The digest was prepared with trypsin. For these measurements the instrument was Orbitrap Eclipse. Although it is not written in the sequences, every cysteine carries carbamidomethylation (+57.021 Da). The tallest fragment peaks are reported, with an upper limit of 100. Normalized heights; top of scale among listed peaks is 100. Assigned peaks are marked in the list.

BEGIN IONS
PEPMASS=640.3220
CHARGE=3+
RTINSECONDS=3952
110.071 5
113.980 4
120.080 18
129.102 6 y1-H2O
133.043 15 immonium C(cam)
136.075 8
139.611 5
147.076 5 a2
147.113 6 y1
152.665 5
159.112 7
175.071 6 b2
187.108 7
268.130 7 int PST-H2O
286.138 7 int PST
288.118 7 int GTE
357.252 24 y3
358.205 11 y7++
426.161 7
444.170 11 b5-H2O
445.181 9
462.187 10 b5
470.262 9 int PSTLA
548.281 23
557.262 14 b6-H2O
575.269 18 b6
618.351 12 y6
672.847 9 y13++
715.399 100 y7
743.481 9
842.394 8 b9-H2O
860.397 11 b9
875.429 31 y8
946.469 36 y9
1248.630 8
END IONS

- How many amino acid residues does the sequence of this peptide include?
  19 residues long.

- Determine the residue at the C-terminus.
  Lysine, symbol K.

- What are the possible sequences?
  SSGTEIPSTLACPSSSPLK - 99%

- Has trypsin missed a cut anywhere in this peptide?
  No site was missed.

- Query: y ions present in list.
  y1, y3, y6, y7, y8, y9 and y13.